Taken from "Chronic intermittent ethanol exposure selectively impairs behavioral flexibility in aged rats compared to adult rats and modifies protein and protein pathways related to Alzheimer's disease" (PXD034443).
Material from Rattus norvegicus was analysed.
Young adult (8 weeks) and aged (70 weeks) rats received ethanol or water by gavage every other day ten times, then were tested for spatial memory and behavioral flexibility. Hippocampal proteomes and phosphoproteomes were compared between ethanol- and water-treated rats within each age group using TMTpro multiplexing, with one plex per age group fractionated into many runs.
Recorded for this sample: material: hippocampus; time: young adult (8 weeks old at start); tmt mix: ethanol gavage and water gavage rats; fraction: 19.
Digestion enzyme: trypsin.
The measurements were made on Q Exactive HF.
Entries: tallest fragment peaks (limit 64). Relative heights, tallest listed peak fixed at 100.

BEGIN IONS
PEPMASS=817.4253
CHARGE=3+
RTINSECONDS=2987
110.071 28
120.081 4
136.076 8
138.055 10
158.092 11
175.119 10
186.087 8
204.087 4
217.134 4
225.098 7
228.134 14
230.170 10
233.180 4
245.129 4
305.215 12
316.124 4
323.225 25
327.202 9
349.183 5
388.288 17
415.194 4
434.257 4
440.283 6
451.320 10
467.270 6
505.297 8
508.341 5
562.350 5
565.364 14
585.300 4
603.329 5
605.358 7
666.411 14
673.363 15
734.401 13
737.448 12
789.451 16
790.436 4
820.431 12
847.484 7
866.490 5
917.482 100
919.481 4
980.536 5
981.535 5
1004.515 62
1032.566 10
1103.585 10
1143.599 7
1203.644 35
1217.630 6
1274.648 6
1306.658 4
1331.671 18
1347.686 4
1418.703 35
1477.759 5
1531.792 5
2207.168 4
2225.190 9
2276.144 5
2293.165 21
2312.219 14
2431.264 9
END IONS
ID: NAGDK(tmtpro)EISGGNVSPFAPGVSSR (0.99)
PTMs: a TMTpro tag on K5; Formula: C98[13C]7H169N29[15N]2O36; Bond coverage: 14 of 21; From protein: HEAT repeat containing 5B (Heatr5b, A0ABK0LGW6); Taxon: Rattus norvegicus; Order not shown by the fragments: N1-A2, G3-K5, A16-V19
Peak identities: 120.081 is imm. F; 158.092 is a(2); 175.119 is y(1); 186.087 is b(2); 217.134 is internal PF-CO; 225.098 is b(3)-H2O; 245.129 is internal PF; 305.215 is intact tag; 316.124 is internal SGGN; 349.183 is y(3); 562.350 is internal K(tmtpro)E; 585.300 is y(6)-NH3; 605.358 is internal GDK(tmtpro); 673.363 is y(7); 734.401 is internal GDK(tmtpro)E; 790.436 is b(5); 820.431 is y(8); 917.482 is y(9); 919.481 is b(6); 1004.515 is y(10); 1032.566 is b(7); 1103.585 is y(11); 1217.630 is y(12); 1274.648 is y(13); 1331.671 is y(14); 1347.686 is b(11); 1418.703 is y(15); 1531.792 is y(16); 2276.144 is b(21)